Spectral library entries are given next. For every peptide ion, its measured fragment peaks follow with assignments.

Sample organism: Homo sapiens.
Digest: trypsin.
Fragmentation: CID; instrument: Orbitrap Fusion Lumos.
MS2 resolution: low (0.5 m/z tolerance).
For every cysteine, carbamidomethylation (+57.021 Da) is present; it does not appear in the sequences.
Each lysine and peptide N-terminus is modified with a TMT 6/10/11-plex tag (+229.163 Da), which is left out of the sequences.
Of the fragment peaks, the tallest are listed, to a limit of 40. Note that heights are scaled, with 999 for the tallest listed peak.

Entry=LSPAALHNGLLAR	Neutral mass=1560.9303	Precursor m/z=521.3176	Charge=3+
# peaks
x 252.06 | relInt 67
x 266.78 | relInt 58
x 359.25 | relInt 43 | annotation y3
x 382.25 | relInt 134
x 390.79 | relInt 629 | annotation y7(2+)
x 422.42 | relInt 76
x 430.24 | relInt 96 | annotation b2
x 438.50 | relInt 53
x 446.20 | relInt 96
x 447.26 | relInt 186 | annotation y8(2+)
x 460.34 | relInt 520 | annotation b7(2+)
x 472.32 | relInt 57 | annotation y4
x 482.78 | relInt 60 | annotation y9(2+)
x 500.54 | relInt 398
x 503.32 | relInt 72
x 505.00 | relInt 125
x 509.58 | relInt 68
x 512.42 | relInt 54
x 515.62 | relInt 823 | annotation p-18(3+)
x 529.32 | relInt 370 | annotation y5
x 545.86 | relInt 120 | annotation b9(2+)
x 558.62 | relInt 148
x 588.41 | relInt 65
x 598.35 | relInt 182 | annotation b4
x 602.43 | relInt 101 | annotation b10(2+)
x 607.79 | relInt 59
x 610.53 | relInt 40 | annotation y12(2+)
x 626.67 | relInt 814
x 643.36 | relInt 907 | annotation y6
x 644.45 | relInt 102 | annotation y6 iso1
x 658.86 | relInt 104 | annotation b11(2+)
x 669.40 | relInt 658 | annotation b5
x 670.42 | relInt 48 | annotation b5 iso1
x 694.48 | relInt 152 | annotation b12(2+)
x 702.67 | relInt 52
x 703.55 | relInt 49
x 780.43 | relInt 397 | annotation y7
x 781.45 | relInt 91 | annotation y7 iso1
x 782.50 | relInt 999 | annotation b6
x 783.50 | relInt 112 | annotation b6 iso1
//
Confidence in the match: very high

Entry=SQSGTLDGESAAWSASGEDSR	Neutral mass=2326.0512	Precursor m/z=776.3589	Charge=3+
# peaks
x 262.22 | relInt 78 | annotation y2
x 377.23 | relInt 83 | annotation y3
x 506.30 | relInt 91 | annotation y4
x 553.04 | relInt 180
x 563.25 | relInt 572 | annotation y5
x 564.27 | relInt 188 | annotation y5 iso1
x 587.57 | relInt 187 | annotation b10-18(2+)
x 623.13 | relInt 723 | annotation b11-18(2+)
x 632.11 | relInt 224 | annotation b11(2+)
x 650.27 | relInt 483 | annotation y6
x 651.25 | relInt 200 | annotation y6 iso1
x 658.63 | relInt 126
x 667.60 | relInt 999 | annotation b12(2+)
x 721.31 | relInt 377 | annotation y7
x 722.35 | relInt 177 | annotation y7 iso1
x 755.42 | relInt 129
x 760.74 | relInt 750 | annotation b13(2+)
x 764.71 | relInt 172
x 790.29 | relInt 98 | annotation y8-18
x 795.20 | relInt 122
x 803.66 | relInt 167
x 804.37 | relInt 361 | annotation b14(2+)
x 808.37 | relInt 478 | annotation y8
x 809.36 | relInt 233 | annotation y8 iso1
x 830.29 | relInt 162
x 830.91 | relInt 598
x 839.72 | relInt 108 | annotation b15(2+)
x 874.24 | relInt 97
x 883.31 | relInt 733 | annotation b16(2+)
x 902.85 | relInt 120
x 976.47 | relInt 168
x 994.45 | relInt 286 | annotation y9
x 995.44 | relInt 229 | annotation y9 iso1
x 1065.49 | relInt 111 | annotation y10
x 1066.46 | relInt 96
x 1104.49 | relInt 104 | annotation b9
x 1105.53 | relInt 96
x 1262.61 | relInt 78 | annotation b11
x 1333.64 | relInt 228 | annotation b12
x 1334.66 | relInt 261
//
Confidence in the match: very high